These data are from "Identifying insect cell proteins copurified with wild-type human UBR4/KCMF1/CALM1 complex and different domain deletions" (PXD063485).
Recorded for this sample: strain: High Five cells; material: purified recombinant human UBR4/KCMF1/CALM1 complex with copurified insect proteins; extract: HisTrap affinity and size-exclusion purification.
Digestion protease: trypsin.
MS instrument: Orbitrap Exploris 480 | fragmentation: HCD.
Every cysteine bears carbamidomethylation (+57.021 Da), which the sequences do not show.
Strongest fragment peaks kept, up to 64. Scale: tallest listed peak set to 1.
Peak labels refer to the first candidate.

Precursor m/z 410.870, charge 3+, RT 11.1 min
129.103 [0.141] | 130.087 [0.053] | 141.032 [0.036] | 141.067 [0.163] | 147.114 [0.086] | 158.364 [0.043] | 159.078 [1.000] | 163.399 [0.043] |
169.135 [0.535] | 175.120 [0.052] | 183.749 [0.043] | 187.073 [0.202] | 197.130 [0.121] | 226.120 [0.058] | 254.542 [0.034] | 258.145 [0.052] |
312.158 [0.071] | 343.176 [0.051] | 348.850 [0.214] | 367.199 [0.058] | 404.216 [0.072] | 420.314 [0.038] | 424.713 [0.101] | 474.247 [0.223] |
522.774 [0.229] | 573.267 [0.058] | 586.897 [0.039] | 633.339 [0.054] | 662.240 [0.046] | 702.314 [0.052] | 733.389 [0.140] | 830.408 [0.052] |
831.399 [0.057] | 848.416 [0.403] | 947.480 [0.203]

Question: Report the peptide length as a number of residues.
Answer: It contains 11 residues.

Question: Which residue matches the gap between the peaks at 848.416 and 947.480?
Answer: gap=99.064; residue=valine (V); residue mass=99.068

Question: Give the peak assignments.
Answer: 159.08 a2, 169.14 int(PV-CO), 848.42 y7, 522.77 y9 2+, 474.25 y8 2+, 348.85 y9 3+, 947.48 y8, 187.07 b2, 129.10 y1-H2O, 733.39 y6, 197.13 int(PV), 424.71 y7 2+, 147.11 y1, 404.22 y3, 312.16 int(PVD), 367.20 y6 2+, 831.40 y7-NH3, 130.09 y1-NH3, 830.41 y7-H2O, 258.15 y2-H2O

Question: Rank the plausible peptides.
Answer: DAPVDSNKQEK
Confidence: 99%
Competing matches: none found